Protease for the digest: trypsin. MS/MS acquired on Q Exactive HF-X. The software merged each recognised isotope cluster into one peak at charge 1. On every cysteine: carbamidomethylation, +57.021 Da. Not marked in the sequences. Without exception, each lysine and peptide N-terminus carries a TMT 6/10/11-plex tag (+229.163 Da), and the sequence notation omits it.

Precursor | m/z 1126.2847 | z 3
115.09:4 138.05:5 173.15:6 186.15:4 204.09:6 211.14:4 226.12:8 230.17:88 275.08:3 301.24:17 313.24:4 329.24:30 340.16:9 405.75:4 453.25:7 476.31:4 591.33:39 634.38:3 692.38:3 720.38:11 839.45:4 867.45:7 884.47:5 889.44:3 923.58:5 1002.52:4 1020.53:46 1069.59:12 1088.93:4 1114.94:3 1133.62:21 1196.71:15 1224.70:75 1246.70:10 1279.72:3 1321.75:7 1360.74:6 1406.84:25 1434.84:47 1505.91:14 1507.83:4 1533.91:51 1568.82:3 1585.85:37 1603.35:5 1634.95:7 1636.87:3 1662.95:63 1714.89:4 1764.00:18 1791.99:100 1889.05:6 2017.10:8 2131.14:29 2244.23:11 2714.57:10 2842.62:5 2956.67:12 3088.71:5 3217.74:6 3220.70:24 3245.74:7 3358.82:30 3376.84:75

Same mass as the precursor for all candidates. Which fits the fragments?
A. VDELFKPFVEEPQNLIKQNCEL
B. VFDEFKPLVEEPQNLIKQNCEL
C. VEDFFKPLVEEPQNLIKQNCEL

Option B.

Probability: 99%
Peak annotations: y6 = 1020.53; y7 +I = 1133.62; y8 +L = 1246.70; y9 +N = 1360.74; y11 +PQ = 1585.85; y12 +E = 1714.89; b1 +V = 329.24; b2 +F = 476.31; b3 +D = 591.33; b4 +E = 720.38; b5 +F = 867.45; b6 +K = 1224.70; b7 +P = 1321.75; b8 +L = 1434.84; b9 +V = 1533.91; b10 +E = 1662.95; b11 +E = 1791.99; b12 +P = 1889.05; b13 +Q = 2017.10; b14 +N = 2131.14; b15 +L = 2244.23; b17 +IK = 2714.57; b18 +Q = 2842.62; b19 +N = 2956.67; b21 +CE = 3245.74; y6-H2O = 1002.52; y11-NH3 = 1568.82; a1 = 301.24; a4 = 692.38; a5 = 839.45; a6 = 1196.71; a8 = 1406.84; a9 = 1505.91; a10 = 1634.95; a11 = 1764.00; a21 = 3217.74; precursor = 3376.84; int(PL) = 211.14; int(PQ) = 226.12; int(NC) = 275.08; int(PQN) = 340.16; int(PQNL) = 453.25; int(EFK) = 634.38; int(PQNLIK) = 923.58; whole tag = 230.17